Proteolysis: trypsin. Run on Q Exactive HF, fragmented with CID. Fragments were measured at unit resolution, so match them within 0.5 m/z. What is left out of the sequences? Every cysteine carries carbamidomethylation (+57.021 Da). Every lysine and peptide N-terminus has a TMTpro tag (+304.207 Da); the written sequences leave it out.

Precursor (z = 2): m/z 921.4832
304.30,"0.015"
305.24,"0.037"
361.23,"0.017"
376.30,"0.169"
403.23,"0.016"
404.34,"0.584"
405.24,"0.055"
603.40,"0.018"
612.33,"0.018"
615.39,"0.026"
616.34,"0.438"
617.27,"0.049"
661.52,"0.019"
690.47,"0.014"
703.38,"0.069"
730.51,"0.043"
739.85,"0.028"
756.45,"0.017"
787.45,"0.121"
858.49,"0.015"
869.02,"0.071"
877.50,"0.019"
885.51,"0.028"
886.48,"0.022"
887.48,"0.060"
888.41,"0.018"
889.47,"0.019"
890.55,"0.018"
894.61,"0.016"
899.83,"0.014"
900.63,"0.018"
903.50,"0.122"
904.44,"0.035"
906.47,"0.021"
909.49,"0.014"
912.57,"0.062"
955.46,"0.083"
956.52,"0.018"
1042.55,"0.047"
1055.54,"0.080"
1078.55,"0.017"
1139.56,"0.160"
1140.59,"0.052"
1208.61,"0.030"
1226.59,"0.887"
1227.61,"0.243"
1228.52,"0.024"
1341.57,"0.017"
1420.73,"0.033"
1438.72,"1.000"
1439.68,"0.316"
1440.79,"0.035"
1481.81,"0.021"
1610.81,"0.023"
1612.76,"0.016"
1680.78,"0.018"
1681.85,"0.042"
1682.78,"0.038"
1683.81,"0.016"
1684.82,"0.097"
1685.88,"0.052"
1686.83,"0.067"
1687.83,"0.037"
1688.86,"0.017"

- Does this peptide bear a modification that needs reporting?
  No, none to report.

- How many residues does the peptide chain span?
  15 residues in total.

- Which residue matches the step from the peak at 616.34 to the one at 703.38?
  Difference 87.04, in line with serine (S) (residue mass 87.03).

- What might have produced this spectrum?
  1) VPDSPSPAPSLEEGR, probability 99%

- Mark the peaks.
  376.30 -> a1, 404.34 -> b1, 405.24 -> b1 M+1, 616.34 -> b3, 617.27 -> b3 M+1, 703.38 -> b4, 787.45 -> y7, 887.48 -> b6, 888.41 -> b6 M+1, 912.57 -> precursor-H2O^2, 955.46 -> y9, 1042.55 -> y10, 1055.54 -> b8, 1139.56 -> y11, 1140.59 -> y11 M+1, 1208.61 -> y12-H2O, 1226.59 -> y12, 1227.61 -> y12 M+1, 1420.73 -> y14-H2O, 1438.72 -> y14, 1439.68 -> y14 M+1, 1481.81 -> b12, 1610.81 -> b13

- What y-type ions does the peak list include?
  y7, y9, y10, y11, y12 and y14.

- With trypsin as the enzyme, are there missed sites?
  Missed cleavages: none.